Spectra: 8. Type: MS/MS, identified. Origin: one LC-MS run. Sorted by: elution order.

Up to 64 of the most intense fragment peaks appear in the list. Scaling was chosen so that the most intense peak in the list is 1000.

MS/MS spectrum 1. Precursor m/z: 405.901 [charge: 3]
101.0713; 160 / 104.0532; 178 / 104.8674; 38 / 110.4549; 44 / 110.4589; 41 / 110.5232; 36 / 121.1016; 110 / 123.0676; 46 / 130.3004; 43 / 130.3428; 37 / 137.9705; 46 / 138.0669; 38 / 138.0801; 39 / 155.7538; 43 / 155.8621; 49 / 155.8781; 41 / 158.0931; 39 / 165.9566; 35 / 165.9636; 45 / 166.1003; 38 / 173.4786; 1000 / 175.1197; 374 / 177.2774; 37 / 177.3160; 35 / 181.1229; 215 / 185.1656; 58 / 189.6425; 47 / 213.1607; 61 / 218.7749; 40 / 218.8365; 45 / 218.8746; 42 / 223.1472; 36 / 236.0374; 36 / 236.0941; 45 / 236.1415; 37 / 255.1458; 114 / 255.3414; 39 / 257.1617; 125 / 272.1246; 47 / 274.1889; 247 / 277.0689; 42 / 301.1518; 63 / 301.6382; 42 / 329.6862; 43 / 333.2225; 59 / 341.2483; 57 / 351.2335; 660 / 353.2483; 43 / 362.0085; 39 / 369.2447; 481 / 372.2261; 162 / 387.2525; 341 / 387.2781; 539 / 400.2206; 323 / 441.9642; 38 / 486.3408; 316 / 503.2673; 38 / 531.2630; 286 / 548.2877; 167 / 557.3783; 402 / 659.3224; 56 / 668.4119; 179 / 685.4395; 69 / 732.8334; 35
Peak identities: 175.1197 -> y1 +R, 274.1889 -> y2 +V, 387.2781 -> y3 +I, 486.3408 -> y4 +V, 557.3783 -> y5 +A, 685.4395 -> y6 +Q, 301.1518 -> b3 +KGD, 400.2206 -> b4 +V, 531.2630 -> b5 +M, 659.3224 -> b6 +Q, 158.0931 -> y1-NH3, 257.1617 -> y2-NH3, 668.4119 -> y6-NH3, 372.2261 -> a4, 503.2673 -> a5, 272.1246 -> GDV internal, 101.0713 -> imm Q, 104.0532 -> imm M
What it could be:
1. KGDVMQAVIVR	secure
Molecular formula: C52H94N16O15S

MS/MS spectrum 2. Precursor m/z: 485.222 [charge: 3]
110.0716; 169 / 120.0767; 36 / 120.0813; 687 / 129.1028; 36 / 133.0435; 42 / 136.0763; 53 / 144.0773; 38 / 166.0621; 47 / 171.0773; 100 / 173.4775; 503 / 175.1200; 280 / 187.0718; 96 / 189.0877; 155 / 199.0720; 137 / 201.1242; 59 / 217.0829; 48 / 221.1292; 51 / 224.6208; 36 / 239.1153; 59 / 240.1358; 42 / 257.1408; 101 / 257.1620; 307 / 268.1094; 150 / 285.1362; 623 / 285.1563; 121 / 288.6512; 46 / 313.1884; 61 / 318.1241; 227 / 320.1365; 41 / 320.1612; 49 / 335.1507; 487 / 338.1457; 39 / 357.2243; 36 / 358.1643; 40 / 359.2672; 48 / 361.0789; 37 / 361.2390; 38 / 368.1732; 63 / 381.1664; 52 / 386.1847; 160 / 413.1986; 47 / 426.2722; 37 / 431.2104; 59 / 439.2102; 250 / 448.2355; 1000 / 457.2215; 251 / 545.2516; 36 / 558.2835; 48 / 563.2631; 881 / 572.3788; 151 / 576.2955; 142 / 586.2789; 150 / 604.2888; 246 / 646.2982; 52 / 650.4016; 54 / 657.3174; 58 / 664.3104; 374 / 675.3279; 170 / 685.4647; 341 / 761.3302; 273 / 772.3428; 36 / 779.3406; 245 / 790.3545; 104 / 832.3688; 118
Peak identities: 175.1200 -> y1 +R, 335.1507 -> y2 +C(+57.02), 448.2355 -> y3 +L, 224.6208 -> y3^2, 563.2631 -> y4 +D, 664.3104 -> y5 +T, 779.3406 -> y6 +D, 285.1362 -> b2 +FH, 386.1847 -> b3 +T, 457.2215 -> b4 +A, 604.2888 -> b5 +F, 675.3279 -> b6 +A, 790.3545 -> b7 +D, 318.1241 -> y2-NH3, 431.2104 -> y3-NH3, 545.2516 -> y4-H2O, 646.2982 -> y5-H2O, 761.3302 -> y6-H2O, 381.1664 -> y6-H2O^2, 832.3688 -> y7-H2O, 368.1732 -> b3-H2O, 439.2102 -> b4-H2O, 586.2789 -> b5-H2O, 657.3174 -> b6-H2O, 772.3428 -> b7-H2O, 257.1408 -> a2, 576.2955 -> a5, 187.0718 -> AD internal, 189.0877 -> DT-CO internal, 199.0720 -> DT-H2O internal, 217.0829 -> DT internal, 239.1153 -> HT internal, 320.1612 -> TAF internal, 110.0716 -> imm H, 120.0813 -> imm F, 133.0435 -> imm C(cam)
What it could be:
1. FHTAFADTDLC(+57.02)R	secure
Molecular formula: C63H92N18O20S

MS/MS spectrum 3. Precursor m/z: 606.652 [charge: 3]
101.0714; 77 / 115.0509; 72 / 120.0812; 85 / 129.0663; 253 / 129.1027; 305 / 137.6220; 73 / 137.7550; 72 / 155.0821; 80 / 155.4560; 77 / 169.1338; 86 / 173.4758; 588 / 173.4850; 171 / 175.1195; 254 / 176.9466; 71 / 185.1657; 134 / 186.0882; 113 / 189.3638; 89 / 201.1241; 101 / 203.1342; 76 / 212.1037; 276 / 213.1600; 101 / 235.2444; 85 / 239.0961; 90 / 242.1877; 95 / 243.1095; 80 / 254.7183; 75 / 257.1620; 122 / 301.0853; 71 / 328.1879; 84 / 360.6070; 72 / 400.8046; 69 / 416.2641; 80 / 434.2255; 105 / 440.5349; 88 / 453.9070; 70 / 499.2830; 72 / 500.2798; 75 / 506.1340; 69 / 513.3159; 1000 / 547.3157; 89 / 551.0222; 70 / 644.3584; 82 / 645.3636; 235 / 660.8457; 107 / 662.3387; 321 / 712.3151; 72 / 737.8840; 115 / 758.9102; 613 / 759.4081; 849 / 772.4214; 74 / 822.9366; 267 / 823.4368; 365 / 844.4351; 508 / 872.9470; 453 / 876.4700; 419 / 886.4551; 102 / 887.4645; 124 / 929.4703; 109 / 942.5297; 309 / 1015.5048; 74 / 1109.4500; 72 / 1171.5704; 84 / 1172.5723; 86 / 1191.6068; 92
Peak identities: 434.2255 -> y4, 547.3157 -> y5 +L, 662.3387 -> y6 +D, 876.4700 -> y8 +TL, 1191.6068 -> y11 +DTV, 213.1600 -> b2 +IV, 328.1879 -> b3 +D, 129.1027 -> y1-H2O, 185.1657 -> a2
What it could be:
1. IVDIDADTVTLDLGETK	probable
Molecular formula: C78H132N18O31
Another precursor seems to contribute: AGGGVRPGFEGGQMPLQR, charge 3, m/z 605.31; its peaks: 129.0663 -> b2, 175.1195 -> y1, 186.0882 -> b3, 243.1095 -> b4, 416.2641 -> y3, 513.3159 -> y4, 644.3584 -> y5, 772.4214 -> y6, 886.4551 -> y8, 1015.5048 -> y9

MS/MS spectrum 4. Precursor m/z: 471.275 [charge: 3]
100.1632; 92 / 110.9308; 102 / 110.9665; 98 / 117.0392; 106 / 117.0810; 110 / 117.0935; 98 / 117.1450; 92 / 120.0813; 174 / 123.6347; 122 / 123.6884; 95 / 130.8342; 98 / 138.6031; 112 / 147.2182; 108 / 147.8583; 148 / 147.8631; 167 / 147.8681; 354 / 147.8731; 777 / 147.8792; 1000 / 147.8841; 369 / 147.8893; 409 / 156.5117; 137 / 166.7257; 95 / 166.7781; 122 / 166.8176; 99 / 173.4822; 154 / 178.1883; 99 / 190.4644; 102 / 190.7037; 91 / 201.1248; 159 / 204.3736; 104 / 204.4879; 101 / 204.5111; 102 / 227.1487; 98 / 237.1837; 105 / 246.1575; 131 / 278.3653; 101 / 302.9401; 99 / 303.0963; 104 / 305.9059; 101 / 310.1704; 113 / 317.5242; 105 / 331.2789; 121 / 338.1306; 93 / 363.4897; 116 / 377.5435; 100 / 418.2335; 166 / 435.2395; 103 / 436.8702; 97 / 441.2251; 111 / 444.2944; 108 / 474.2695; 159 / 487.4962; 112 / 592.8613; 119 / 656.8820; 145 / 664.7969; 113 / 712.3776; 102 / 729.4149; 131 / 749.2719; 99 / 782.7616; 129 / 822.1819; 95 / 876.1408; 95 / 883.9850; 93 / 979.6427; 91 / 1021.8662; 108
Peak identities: 246.1575 -> y2 +AR, 474.2695 -> y4 +VE, 656.8820 -> y11^2, 712.3776 -> b6, 310.1704 -> b3-H2O, 201.1248 -> a2
What it could be:
1. VEVRPMLLVEAR	probable
Molecular formula: C62H110N18O17S

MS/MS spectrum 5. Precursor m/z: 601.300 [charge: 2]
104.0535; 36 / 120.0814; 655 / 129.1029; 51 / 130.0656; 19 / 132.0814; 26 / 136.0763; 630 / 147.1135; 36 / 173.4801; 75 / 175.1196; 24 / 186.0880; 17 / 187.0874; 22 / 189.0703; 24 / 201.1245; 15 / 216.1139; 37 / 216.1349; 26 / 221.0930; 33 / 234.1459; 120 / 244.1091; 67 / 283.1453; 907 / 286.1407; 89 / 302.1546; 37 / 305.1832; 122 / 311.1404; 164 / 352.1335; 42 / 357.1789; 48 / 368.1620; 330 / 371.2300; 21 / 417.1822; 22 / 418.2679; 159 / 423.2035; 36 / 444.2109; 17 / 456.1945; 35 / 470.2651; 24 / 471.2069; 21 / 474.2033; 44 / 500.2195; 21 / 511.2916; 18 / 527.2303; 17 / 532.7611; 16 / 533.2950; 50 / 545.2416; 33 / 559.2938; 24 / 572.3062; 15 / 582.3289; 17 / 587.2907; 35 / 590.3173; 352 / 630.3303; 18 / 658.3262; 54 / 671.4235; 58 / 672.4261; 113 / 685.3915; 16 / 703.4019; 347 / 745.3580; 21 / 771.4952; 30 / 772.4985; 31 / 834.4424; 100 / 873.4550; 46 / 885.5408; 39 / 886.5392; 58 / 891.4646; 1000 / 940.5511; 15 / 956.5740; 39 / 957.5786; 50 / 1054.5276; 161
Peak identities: 147.1135 -> y1 +K, 234.1459 -> y2 +S, 305.1832 -> y3 +A, 418.2679 -> y4 +L, 533.2950 -> y5 +D, 590.3173 -> y6 +G, 703.4019 -> y7 +L, 834.4424 -> y8 +M, 891.4646 -> y9 +G, 1054.5276 -> y10 +Y, 311.1404 -> b2 +FY, 368.1620 -> b3 +G, 129.1029 -> y1-H2O, 216.1349 -> y2-H2O, 572.3062 -> y6-H2O, 685.3915 -> y7-H2O, 873.4550 -> y9-H2O, 283.1453 -> a2, 189.0703 -> GM internal, 221.0930 -> YG internal, 286.1407 -> LGD internal, 302.1546 -> GML internal, 352.1335 -> YGM internal, 357.1789 -> GDLA internal, 417.1822 -> MLGD internal, 104.0535 -> imm M, 120.0814 -> imm F, 136.0763 -> imm Y
What it could be:
1. FYGMLGDLASK	secure
Molecular formula: C55H84N12O16S

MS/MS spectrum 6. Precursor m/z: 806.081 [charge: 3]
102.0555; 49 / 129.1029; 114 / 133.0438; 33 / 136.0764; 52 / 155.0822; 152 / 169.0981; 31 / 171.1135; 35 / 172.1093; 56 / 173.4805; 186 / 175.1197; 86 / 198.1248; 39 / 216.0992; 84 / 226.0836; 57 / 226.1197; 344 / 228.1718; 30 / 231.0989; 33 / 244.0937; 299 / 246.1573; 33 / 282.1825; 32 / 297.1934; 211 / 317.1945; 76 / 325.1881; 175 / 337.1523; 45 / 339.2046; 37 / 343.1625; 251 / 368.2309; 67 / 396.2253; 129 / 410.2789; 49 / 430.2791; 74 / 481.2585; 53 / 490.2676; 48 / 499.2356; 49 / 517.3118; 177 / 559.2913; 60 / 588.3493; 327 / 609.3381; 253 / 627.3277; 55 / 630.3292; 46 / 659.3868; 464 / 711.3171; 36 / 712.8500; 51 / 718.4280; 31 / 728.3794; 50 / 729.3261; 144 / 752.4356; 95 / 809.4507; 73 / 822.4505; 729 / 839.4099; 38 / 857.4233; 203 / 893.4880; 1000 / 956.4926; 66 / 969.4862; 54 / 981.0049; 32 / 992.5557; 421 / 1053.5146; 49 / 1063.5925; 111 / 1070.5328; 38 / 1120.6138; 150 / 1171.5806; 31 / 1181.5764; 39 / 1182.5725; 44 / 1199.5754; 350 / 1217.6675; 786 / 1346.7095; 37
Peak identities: 175.1197 -> y1 +R, 246.1573 -> y2 +A, 317.1945 -> y3 +A, 430.2791 -> y4 +I, 517.3118 -> y5 +S, 588.3493 -> y6 +A, 659.3868 -> y7 +A, 822.4505 -> y8 +Y, 893.4880 -> y9 +A, 992.5557 -> y10 +V, 1063.5925 -> y11 +A, 1120.6138 -> y12 +G, 1217.6675 -> y13 +P, 609.3381 -> y13^2, 1346.7095 -> y14 +E, 244.0937 -> b2 +NE, 343.1625 -> b3 +V, 752.4356 -> b7, 809.4507 -> b8 +G, 969.4862 -> b9 +C(+57.02), 1070.5328 -> b10 +T, 1199.5754 -> b11 +E, 712.8500 -> b14^2 +PGA, 226.0836 -> b2-H2O, 396.2253 -> b8-H2O^2, 1053.5146 -> b10-NH3, 1181.5764 -> b11-H2O, 216.0992 -> a2, 1171.5806 -> a11, 155.0822 -> PG internal, 169.0981 -> PA internal, 171.1135 -> LG internal, 226.1197 -> PGA internal, 228.1718 -> VK internal, 231.0989 -> TE internal, 282.1825 -> PAL internal, 297.1934 -> KPA internal, 325.1881 -> PGAV internal, 339.2046 -> PALG internal, 410.2789 -> KPAL internal, 499.2356 -> PALGC(+57.02) internal, 559.2913 -> PGAVAY internal, 102.0555 -> imm E, 133.0438 -> imm C(cam), 136.0764 -> imm Y, 1182.5725 -> b11-H2O iso1
What it could be:
1. NEVKPALGC(+57.02)TEPGAVAYAASIAAR	secure
Molecular formula: C104H170N30O34S

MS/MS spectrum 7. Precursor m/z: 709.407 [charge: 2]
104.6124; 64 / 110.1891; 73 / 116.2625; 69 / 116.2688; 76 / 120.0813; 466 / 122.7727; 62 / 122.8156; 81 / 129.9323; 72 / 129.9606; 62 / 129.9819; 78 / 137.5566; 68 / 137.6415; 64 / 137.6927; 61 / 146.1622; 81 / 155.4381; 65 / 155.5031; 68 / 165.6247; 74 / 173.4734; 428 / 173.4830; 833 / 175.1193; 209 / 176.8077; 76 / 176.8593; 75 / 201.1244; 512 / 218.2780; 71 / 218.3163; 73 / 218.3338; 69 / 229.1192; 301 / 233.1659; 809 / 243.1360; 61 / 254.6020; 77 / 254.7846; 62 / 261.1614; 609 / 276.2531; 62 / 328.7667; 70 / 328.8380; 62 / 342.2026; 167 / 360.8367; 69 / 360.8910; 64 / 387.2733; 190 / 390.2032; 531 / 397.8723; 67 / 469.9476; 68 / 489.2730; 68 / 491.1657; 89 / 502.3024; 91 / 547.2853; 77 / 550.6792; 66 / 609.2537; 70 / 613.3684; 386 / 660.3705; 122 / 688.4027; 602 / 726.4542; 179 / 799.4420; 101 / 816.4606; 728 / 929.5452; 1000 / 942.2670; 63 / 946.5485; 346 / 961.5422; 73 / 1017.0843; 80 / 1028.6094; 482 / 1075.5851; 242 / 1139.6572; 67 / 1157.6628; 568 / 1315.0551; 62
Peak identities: 175.1193 -> y1 +R, 387.2733 -> y3 +LV, 502.3024 -> y4 +D, 688.4027 -> y6 +SV, 816.4606 -> y7 +Q, 929.5452 -> y8 +L, 1028.6094 -> y9 +V, 1157.6628 -> y10 +E, 261.1614 -> b2 +FL, 390.2032 -> b3 +E, 489.2730 -> b4 +V, 1139.6572 -> y10-H2O, 799.4420 -> b7-H2O, 233.1659 -> a2, 201.1244 -> EV-CO internal, 229.1192 -> EV internal, 243.1360 -> LE internal, 342.2026 -> LEV internal, 120.0813 -> imm F
What it could be:
1. FLEVLQSVDLVR	secure
Molecular formula: C65H108N16O19

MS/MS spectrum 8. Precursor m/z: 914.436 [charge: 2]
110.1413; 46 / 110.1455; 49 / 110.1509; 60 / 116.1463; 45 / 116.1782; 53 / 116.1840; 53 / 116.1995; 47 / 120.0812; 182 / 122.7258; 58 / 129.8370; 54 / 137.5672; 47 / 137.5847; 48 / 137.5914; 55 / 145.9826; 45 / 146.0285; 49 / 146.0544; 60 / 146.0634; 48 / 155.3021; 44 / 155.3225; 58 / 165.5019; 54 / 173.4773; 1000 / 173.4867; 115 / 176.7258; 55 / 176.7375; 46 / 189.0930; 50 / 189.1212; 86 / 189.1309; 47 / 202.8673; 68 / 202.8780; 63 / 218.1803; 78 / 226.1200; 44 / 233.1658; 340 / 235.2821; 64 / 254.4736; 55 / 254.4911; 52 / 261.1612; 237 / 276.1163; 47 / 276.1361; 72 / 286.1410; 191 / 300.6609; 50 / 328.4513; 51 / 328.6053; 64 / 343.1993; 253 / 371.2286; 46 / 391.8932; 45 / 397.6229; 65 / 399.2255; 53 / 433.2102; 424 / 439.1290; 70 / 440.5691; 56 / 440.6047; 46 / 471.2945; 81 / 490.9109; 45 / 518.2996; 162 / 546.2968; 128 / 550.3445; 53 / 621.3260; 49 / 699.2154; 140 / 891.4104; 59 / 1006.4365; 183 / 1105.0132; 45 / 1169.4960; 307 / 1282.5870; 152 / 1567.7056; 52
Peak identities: 189.1212 -> y2 +AV, 343.1993 -> y4 +PG, 471.2945 -> y5 +K, 891.4104 -> y8 +C(+57.02)ME, 1006.4365 -> y9 +D, 1169.4960 -> y10 +Y, 1282.5870 -> y11 +I, 261.1612 -> b2 +FL, 433.2102 -> b4 +GD, 546.2968 -> b5 +I, 233.1658 -> a2, 518.2996 -> a5, 226.1200 -> PGA internal, 286.1410 -> LGD internal, 399.2255 -> LGDI internal, 439.1290 -> YDC(+57.02) internal, 120.0812 -> imm F
What it could be:
1. FLGDIIYDC(+57.02)MEKPGAV	secure
Molecular formula: C82H126N18O25S2

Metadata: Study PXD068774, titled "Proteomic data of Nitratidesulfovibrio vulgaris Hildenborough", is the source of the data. Taxonomy: Nitratidesulfovibrio vulgaris str. Hildenborough. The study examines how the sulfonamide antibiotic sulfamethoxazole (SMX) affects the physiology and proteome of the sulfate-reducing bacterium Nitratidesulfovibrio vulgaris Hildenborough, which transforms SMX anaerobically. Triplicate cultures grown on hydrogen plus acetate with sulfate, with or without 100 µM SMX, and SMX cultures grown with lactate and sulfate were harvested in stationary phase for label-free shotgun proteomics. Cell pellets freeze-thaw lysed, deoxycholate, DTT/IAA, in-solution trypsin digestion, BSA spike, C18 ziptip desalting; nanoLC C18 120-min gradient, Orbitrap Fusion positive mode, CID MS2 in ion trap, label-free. Sample conditions: strain: Hildenborough DSM 644; material: whole cell pellet; treatment: no sulfamethoxazole; dose: 0 µM; medium: hydrogen, acetate, sulfate; time: day 31, late stationary phase; extract: tryptic digest of crude extract. The digest was prepared with trypsin. MS2 spectra: HCD, acquired on Orbitrap Fusion.